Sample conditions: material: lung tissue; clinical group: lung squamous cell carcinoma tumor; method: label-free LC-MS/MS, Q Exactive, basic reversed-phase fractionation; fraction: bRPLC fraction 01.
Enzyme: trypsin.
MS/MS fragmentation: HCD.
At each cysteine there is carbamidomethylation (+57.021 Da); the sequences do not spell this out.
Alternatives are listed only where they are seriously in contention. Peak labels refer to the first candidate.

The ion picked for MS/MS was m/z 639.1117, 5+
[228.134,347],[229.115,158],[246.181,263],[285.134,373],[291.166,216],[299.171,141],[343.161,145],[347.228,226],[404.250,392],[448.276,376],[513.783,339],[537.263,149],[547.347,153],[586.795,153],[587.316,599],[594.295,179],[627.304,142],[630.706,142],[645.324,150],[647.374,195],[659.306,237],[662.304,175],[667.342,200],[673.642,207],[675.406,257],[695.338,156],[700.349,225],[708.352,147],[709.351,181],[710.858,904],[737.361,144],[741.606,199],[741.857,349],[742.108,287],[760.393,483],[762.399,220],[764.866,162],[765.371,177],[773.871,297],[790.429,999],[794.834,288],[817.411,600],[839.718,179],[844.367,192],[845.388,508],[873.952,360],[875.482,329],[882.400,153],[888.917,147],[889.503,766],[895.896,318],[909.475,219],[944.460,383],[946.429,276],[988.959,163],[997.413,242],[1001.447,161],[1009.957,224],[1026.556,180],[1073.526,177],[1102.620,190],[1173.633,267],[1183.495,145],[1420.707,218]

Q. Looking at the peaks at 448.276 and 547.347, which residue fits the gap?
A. The step is 99.071; valine (V) has residue mass 99.068 and matches it.

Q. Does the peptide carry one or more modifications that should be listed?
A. Yes. To report: carbamylation on the N-terminus.

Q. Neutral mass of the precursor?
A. 3190.522 Da, calculated as (m/z − 1.00728) × 5.

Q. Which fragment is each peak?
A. y_2 246.181 | y_3 347.228 | y_4 448.276 | y_5 547.347 | y_6 675.406 | y_7 790.429 | y_8 889.503 | y_9 1026.556 | y_9++ 513.783 | y_10 1173.633 | y_10++ 587.316 | y_12++ 709.351 | y_13++ 773.871 | y_15++ 888.917 | y_16++ 946.429 | b_5 700.349 | b_8++ 537.263 | b_9++ 586.795 | b_11++ 708.352 | b_16++ 1009.957 | b_16+++ 673.642 | b_20+++ 839.718 | b_21+++ 882.400 | y_13-H2O++ 764.866 | b_16-NH3++ 1001.447 | int. QV 228.134 | int. FH 285.134 | int. VDQ 343.161 | y_13-H2O++ iso1 765.371

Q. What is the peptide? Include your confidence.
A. [Carbamyl]-GKWERPFEVKDTEEEDFHVDQVTTVK (prob. 99%)